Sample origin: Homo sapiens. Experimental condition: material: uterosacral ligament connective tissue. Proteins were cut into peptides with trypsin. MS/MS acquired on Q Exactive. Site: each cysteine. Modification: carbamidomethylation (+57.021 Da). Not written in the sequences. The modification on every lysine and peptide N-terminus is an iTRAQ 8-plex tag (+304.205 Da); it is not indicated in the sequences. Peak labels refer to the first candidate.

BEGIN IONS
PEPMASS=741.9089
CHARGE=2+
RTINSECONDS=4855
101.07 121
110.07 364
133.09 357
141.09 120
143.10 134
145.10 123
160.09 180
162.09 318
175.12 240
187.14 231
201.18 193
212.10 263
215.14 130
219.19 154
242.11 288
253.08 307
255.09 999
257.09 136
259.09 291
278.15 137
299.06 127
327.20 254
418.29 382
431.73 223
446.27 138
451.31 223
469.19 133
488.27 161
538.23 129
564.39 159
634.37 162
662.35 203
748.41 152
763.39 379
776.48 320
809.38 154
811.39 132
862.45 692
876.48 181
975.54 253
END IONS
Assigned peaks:
418.29 b1+
634.37 b3+
748.41 b4+
862.45 b5+
975.54 b6+
101.07 imm Q
Match: LSENNIQTIF [0.99]
Modified residues: only the fixed ones | Calculated mass: 1481.8033 Da | Intensity explained: 18% | Bond coverage: 5 of 9 | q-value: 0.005 | Source protein: Integrin beta-1 (ITGB1, P05556) | Residues: 326-335 | Organism: Homo sapiens | Specificity: one end was not made by the enzyme | Order not shown by the fragments: S2-E3, Q7-F10